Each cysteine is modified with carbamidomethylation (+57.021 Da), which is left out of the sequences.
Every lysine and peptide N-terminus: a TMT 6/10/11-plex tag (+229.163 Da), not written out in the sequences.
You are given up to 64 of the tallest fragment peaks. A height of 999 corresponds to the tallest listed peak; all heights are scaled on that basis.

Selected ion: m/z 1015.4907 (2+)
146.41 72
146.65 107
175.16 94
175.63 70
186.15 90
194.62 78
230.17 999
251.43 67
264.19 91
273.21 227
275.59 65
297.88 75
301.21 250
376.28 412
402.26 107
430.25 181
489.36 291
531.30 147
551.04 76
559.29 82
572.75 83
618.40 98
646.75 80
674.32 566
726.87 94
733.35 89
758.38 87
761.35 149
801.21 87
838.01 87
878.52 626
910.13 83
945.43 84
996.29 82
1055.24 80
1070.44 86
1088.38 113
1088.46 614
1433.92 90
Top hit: AEEDSM(+15.99)EDPYELK (99%)
Modified residues: oxidation on M6 | Elemental formula: C81[13C]8H138N16[15N]2O33S | Calculated mass: 2028.9603 Da | Intensity explained: 71% | Bonds covered: 9 of 12 | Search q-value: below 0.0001 | Measured neutral mass: 2028.967 Da
Peak identities: cleaved tag 230.17 | a1 273.21 | b1 301.21 | y1 376.28 | a2 402.26 | b2 430.25 | y2 489.36 | a3 531.30 | b3 559.29 | y3 618.40 | b4 674.32 | a5 733.35 | b5 761.35 | y5 878.52 | b8-CH4SO 1088.46

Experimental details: Organism(s): Mus musculus. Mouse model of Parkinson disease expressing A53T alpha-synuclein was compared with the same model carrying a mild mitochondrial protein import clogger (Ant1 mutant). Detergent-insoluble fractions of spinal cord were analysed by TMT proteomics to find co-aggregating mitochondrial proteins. Conditions of this sample: material: spinal cord, Triton X-100 insoluble fraction; extract: 0.5% Triton X-100 insoluble fraction. Proteins were digested with trypsin. MS instrument: Orbitrap Fusion Lumos.